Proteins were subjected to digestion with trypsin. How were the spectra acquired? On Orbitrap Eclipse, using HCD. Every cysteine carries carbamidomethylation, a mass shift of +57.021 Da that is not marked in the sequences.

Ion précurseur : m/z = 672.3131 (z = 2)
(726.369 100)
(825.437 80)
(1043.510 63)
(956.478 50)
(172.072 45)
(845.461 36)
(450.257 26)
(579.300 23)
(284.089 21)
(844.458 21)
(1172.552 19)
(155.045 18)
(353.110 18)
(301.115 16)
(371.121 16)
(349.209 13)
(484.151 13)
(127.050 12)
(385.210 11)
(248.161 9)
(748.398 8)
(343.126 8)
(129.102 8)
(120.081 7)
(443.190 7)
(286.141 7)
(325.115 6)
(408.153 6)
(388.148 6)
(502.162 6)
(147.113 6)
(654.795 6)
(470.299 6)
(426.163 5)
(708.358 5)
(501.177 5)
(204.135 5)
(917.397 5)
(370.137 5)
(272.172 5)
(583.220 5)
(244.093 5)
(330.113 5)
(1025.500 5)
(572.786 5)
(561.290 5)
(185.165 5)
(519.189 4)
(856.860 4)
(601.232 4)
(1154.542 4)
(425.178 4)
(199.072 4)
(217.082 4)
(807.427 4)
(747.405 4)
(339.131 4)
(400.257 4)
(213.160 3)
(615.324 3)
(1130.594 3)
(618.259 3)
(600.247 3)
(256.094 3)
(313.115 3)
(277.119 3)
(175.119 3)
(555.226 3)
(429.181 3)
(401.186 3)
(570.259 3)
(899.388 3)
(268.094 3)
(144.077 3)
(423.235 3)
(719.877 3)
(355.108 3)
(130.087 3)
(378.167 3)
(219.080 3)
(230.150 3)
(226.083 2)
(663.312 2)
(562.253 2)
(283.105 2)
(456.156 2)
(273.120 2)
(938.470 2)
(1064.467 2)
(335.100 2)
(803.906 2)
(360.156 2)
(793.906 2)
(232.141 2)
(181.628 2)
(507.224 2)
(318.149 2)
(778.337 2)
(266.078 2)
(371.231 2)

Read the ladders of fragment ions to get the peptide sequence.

Precursor: m/z 672.3131; charge: 2+; neutral mass: 1342.612 Da.

y-ion ladder, read starting at the C-terminus, from H2O plus a proton (19.018):
y1 147.113: +128.095 = K
y2 248.161: +101.048 = T
y3 349.209: +101.048 = T
y4 450.257: +101.048 = T
y5 579.300: +129.043 = E
y6 726.369: +147.069 = F
y7 825.437: +99.068 = V
y8 956.478: +131.041 = M
y9 1043.510: +87.032 = S
y10 1172.552: +129.042 = E
From the final y ion to the whole peptide (MH+): 171.07 = a gap, perhaps G + N

b series, read from the N-terminus, starting from a proton (1.007):
b2 172.072: +171.065 = a gap, perhaps G + N
b3 301.115: +129.043 = E
b4 388.148: +87.033 = S
b5 519.189: +131.041 = M
b6 618.259: +99.070 = V

Putting the steps together: [gap 171.065]ESMVFETTTK. This is not a full sequence.

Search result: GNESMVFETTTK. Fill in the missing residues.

GN weighs 171.064, for the gap of 171.065.
Peptide mass: 1342.607 Da (calculated).

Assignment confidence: almost certain
Assignments:
147.113 y1
248.161 y2
349.209 y3
450.257 y4
579.300 y5
726.369 y6
825.437 y7
956.478 y8
1043.510 y9
1172.552 y10
172.072 b2
301.115 b3
388.148 b4
519.189 b5
618.259 b6
129.102 y1-H2O
130.087 y1-NH3
230.150 y2-H2O
561.290 y5-H2O
708.358 y6-H2O
807.427 y7-H2O
938.470 y8-H2O
1025.500 y9-H2O
1154.542 y10-H2O
155.045 b2-NH3
283.105 b3-H2O
284.089 b3-NH3
370.137 b4-H2O
371.121 b4-NH3
501.177 b5-H2O
502.162 b5-NH3
600.247 b6-H2O
601.232 b6-NH3
144.077 a2
273.120 a3
663.312 precursor-H2O(2+)
199.072 internal ES-H2O
217.082 internal ES
219.080 internal SM
226.083 internal NE-H2O
244.093 internal NE
277.119 internal FE
318.149 internal SMV
360.156 internal FET-H2O
378.167 internal FET
120.081 Imm-F